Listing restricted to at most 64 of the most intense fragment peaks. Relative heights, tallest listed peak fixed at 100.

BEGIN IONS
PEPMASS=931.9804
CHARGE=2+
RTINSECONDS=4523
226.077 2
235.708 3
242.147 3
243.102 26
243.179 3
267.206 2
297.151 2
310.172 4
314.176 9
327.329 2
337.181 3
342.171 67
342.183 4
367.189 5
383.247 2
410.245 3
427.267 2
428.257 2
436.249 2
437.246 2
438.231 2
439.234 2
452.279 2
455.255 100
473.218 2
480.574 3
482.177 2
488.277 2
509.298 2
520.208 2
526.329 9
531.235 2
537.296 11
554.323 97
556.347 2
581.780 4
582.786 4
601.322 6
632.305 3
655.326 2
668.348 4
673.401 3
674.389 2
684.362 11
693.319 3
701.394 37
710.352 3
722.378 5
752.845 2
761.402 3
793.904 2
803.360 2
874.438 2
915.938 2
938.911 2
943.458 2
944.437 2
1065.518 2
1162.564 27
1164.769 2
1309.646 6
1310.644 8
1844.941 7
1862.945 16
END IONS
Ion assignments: 310.17 is y2 | 367.19 is y3 | 722.38 is y7 | 1065.52 is y10 | 1162.56 is y11 | 581.78 is y11++ | 1309.65 is y12 | 655.33 is y12++ | 761.40 is y14++ | 342.18 is b3 | 455.26 is b4 | 554.32 is b5 | 701.39 is b6 | 226.08 is b2-NH3 | 437.25 is b4-H2O | 438.23 is b4-NH3 | 537.30 is b5-NH3 | 684.36 is b6-NH3 | 314.18 is a3 | 526.33 is a5 | 673.40 is a6 | 1862.95 is precursor | 1310.64 is y12 iso1
Top candidate: [+57.0215]-ANVLVFPDLDAGNIGYK
Conf.: 40%
Other contenders: something else, 60%

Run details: Proteins were proteolysed with trypsin.